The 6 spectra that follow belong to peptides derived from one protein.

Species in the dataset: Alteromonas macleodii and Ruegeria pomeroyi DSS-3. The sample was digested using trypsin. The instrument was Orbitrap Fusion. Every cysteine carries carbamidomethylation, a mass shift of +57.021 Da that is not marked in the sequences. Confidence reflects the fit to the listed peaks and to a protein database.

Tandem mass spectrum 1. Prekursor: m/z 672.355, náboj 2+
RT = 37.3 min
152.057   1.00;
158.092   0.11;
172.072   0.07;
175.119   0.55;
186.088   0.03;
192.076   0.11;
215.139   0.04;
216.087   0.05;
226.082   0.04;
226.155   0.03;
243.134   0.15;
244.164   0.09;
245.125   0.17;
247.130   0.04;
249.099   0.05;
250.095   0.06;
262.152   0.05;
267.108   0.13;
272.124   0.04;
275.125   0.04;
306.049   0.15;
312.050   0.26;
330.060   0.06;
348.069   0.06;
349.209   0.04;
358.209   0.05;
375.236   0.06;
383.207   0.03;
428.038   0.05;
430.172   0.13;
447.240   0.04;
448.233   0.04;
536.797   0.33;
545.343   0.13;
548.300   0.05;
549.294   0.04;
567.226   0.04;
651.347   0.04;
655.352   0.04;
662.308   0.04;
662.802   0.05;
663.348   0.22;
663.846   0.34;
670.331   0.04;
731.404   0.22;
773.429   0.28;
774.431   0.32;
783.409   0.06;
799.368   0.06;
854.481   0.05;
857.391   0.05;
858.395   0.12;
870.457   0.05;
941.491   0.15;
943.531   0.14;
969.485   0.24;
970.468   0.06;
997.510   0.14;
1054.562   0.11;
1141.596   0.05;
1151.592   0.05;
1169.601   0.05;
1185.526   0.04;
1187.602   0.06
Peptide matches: {"AAENARGEAVISR": "99%"}
Fragment ions: y1-NH3 at 158.092; y1 at 175.119; y2-NH3 at 245.125; y2 at 262.152; b3 at 272.124; y3-NH3 at 358.209; y3 at 375.236; y10 2+ at 536.797; y5 at 545.343; precursor-H2O 2+ at 663.348; precursor-NH3 2+ at 663.846; b7 at 670.331; y7 at 731.404; b8 at 799.368; b10 at 969.485; y10-H2O at 1054.562; a12 at 1141.596; b12-H2O at 1151.592; b12 at 1169.601

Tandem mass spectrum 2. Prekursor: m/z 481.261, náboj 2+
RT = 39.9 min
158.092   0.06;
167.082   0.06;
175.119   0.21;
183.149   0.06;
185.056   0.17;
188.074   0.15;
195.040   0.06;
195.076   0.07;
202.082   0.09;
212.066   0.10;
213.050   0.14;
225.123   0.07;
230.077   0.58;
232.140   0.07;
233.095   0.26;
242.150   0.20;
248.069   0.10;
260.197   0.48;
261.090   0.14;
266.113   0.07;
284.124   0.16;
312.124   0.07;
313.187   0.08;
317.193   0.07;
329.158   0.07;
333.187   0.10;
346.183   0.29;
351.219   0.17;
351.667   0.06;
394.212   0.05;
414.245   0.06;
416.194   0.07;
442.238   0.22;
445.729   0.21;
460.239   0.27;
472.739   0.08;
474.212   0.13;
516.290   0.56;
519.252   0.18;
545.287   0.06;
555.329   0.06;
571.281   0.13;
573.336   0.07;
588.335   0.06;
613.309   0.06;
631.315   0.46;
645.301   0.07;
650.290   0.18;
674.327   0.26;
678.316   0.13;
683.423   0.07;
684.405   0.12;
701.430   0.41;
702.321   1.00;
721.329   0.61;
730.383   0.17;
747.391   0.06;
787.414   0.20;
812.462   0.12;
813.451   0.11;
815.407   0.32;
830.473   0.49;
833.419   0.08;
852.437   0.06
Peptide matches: {"MEGRVELK": "99%"}
Fragment ions: a2 at 233.095; y2 at 260.197; b2 at 261.090; y6 2+ at 351.219; b6 2+ at 351.667; int EGRV at 442.238; b4 at 474.212; a6 at 674.327; y6-H2O at 683.423; y6-NH3 at 684.405; y6 at 701.430; b6 at 702.321; a7 at 787.414; y7-H2O at 812.462; y7-NH3 at 813.451; b7 at 815.407; y7 at 830.473
Another precursor seems to contribute: LQAMGETGR, charge 2, m/z 481.74; its peaks: y1 at 175.119; y2 at 232.140; b2 at 242.150; b3 at 313.187; y3 at 333.187; y5 at 519.252; y6 at 650.290; y7 at 721.329

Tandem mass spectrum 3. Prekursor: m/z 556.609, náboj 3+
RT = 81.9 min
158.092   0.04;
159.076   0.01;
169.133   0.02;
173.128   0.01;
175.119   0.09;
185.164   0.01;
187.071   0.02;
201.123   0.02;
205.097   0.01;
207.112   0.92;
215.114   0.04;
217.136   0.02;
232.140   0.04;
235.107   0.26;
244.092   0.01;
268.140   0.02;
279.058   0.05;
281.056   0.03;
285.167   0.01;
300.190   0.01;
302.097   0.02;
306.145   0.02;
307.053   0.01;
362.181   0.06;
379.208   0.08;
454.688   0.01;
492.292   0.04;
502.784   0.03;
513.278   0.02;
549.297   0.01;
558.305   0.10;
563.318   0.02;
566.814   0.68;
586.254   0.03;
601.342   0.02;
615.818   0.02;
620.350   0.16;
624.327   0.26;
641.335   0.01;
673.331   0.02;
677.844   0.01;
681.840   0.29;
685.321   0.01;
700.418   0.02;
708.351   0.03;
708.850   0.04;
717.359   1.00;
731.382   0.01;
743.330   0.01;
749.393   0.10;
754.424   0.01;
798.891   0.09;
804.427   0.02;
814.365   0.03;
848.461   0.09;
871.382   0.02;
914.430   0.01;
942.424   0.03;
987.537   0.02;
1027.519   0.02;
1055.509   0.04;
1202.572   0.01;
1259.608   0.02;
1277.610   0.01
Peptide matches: {"AYADDQRVEGAIFGR": "99%"}
Fragment ions: y1-NH3 at 158.092; int AD-CO at 159.076; y1 at 175.119; int AD at 187.071; int FG at 205.097; a2 at 207.112; y2-NH3 at 215.114; y2 at 232.140; b2 at 235.107; int DQ at 244.092; int QR at 285.167; int ADD at 302.097; b3 at 306.145; y3-NH3 at 362.181; y3 at 379.208; y4 at 492.292; y9 2+ at 502.784; int QRVE at 513.278; y10-NH3 2+ at 558.305; y10 2+ at 566.814; y11-NH3 2+ at 615.818; y6 at 620.350; y11 2+ at 624.327; y12-NH3 2+ at 673.331; y12 2+ at 681.840; y13-H2O 2+ at 708.351; y13-NH3 2+ at 708.850; y13 2+ at 717.359; y7-H2O at 731.382; y7 at 749.393; y14 2+ at 798.891; y8 at 848.461; y9-NH3 at 987.537

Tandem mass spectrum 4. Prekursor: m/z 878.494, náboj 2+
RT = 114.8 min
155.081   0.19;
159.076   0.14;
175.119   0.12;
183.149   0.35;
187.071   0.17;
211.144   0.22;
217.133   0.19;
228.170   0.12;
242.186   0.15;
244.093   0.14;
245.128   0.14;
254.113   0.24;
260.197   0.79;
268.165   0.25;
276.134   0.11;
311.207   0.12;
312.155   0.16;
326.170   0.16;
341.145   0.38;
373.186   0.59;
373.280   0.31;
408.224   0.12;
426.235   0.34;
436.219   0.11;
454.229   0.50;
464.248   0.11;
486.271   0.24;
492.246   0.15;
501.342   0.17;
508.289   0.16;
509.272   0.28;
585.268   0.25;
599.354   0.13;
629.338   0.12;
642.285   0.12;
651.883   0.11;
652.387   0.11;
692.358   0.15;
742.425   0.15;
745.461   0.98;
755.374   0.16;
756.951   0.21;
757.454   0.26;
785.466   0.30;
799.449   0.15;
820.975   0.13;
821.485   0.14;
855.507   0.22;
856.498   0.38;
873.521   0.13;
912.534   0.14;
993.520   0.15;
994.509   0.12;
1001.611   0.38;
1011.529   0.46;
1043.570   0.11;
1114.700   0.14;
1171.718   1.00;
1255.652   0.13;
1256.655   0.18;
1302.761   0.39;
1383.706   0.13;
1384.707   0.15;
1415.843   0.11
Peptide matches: {"DAGPLMGLKQPFQILK": "99%"}
Fragment ions: int GP at 155.081; a2 at 159.076; int PL-CO at 183.149; b2 at 187.071; int PL at 211.144; int PF-CO at 217.133; y2-H2O at 242.186; b3 at 244.093; int PF at 245.128; y2 at 260.197; int GPL at 268.165; int FQ at 276.134; b4 at 341.145; int QPF at 373.186; y3 at 373.280; a5 at 426.235; b5-H2O at 436.219; b5 at 454.229; int PFQI at 486.271; y4 at 501.342; b6 at 585.268; int PFQIL at 599.354; b7 at 642.285; y11 2+ at 651.883; y11 2+ M+1 at 652.387; b13 2+ at 692.358; y6 at 745.461; b8 at 755.374; y13 2+ at 756.951; y13 2+ M+1 at 757.454; y14 2+ at 785.466; y15 2+ at 820.975; y7-NH3 at 856.498; y7 at 873.521; b10-H2O at 993.520; b10-NH3 at 994.509; y8 at 1001.611; b10 at 1011.529; y9 at 1114.700; y10 at 1171.718; b12 at 1255.652; b12 M+1 at 1256.655; y11 at 1302.761; b13 at 1383.706; b13 M+1 at 1384.707; y12 at 1415.843

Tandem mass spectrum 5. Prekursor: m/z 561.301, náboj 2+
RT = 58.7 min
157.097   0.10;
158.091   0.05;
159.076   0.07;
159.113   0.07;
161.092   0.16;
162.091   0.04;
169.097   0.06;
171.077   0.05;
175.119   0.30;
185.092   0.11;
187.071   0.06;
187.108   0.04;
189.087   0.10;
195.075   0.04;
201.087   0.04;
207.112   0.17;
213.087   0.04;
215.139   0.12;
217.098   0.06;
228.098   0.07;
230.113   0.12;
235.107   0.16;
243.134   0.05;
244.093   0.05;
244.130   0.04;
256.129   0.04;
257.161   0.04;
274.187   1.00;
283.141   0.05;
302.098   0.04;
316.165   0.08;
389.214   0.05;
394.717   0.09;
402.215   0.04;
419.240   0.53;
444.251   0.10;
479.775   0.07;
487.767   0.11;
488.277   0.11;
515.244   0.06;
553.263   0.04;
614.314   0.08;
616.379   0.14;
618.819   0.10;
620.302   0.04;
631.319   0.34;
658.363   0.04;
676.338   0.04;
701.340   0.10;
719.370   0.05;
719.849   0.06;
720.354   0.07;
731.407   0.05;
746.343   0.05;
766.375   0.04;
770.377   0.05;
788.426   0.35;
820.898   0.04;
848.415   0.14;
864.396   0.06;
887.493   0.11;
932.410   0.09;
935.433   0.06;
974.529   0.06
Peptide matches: {"FSVGDKVDVR": "99%"}
Fragment ions: int VG at 157.097; y1-NH3 at 158.091; int SV-CO at 159.113; int SV-H2O at 169.097; y1 at 175.119; int SV at 187.108; a2 at 207.112; b2-H2O at 217.098; b2 at 235.107; int DK at 244.130; y2-NH3 at 257.161; y2 at 274.187; b3-H2O at 316.165; y3 at 389.214; y7 2+ at 394.717; y8 2+ at 444.251; y9 2+ at 487.767; y5 at 616.379; y6 at 731.407; y7 at 788.426; b8 at 848.415; y8 at 887.493; y9 at 974.529

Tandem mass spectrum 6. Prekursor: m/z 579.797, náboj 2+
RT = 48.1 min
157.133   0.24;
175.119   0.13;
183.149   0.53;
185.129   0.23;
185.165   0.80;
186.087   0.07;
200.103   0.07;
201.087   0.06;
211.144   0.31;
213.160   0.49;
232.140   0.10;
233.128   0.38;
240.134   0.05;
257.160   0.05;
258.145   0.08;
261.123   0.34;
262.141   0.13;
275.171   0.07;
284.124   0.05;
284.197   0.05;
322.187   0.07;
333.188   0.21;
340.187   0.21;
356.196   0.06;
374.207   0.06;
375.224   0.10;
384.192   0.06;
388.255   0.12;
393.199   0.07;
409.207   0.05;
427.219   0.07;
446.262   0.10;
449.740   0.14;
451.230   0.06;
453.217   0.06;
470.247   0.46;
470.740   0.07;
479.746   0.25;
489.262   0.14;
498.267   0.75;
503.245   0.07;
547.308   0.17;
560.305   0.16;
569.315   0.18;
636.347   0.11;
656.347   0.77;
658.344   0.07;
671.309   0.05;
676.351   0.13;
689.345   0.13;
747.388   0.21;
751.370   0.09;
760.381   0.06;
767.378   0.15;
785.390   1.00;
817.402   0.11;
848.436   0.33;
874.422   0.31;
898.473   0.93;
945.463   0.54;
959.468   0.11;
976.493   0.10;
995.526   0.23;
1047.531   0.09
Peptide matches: {"YPLESVHTGR": "99%"}
Fragment ions: y1 at 175.119; int PL-CO at 183.149; int PL at 211.144; y2 at 232.140; a2 at 233.128; b2 at 261.123; y3 at 333.188; int PLE at 340.187; b3-H2O at 356.196; b3 at 374.207; y7-H2O 2+ at 384.192; y7 2+ at 393.199; int PLES at 427.219; y8 2+ at 449.740; y4-NH3 at 453.217; y4 at 470.247; y9-H2O 2+ at 489.262; y9 2+ at 498.267; b4 at 503.245; y5 at 569.315; y6 at 656.347; b6 at 689.345; y7-H2O at 767.378; y7 at 785.390; y8 at 898.473; y9 at 995.526

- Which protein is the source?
  30S ribosomal protein S1 (rpsA, Q5LVA0, Ruegeria pomeroyi).

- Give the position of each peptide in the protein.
  MEGRVELK (48-55), AAENARGEAVISR (78-90), AYADDQRVEGAIFGR (105-119), DAGPLMGLKQPFQILK (147-162), YPLESVHTGR (278-287), FSVGDKVDVR (498-507).

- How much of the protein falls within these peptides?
  In residues: 72 of 558, or 13%.